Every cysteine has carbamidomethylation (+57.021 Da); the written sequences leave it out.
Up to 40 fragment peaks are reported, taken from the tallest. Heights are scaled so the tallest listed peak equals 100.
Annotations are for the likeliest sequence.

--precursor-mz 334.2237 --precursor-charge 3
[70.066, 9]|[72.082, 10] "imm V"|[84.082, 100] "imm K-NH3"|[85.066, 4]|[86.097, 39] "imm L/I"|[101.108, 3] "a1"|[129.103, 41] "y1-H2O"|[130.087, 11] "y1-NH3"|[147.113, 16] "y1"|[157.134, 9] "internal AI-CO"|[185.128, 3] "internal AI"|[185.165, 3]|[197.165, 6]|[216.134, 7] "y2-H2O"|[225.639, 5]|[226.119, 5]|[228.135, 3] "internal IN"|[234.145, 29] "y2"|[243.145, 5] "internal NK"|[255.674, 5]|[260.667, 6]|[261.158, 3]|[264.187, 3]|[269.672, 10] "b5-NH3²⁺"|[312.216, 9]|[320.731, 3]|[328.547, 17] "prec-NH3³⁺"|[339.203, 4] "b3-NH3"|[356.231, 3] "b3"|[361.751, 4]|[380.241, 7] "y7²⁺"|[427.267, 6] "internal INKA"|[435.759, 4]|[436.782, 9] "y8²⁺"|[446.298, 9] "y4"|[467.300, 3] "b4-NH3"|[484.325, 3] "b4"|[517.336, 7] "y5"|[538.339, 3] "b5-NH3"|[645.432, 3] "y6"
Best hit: KINKAIVSK
P(correct): 0.99
Modified residues: none
Elemental formula: C45H85N13O12
Error: +5.2 ppm
Protein's organism: Homo sapiens
Measured neutral mass: 999.649 Da
Residues the ladder does not order: I6-V7

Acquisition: The biological material was derived from Homo sapiens. The sample: material: glioblastoma cell line cells. Fragmentation type: HCD.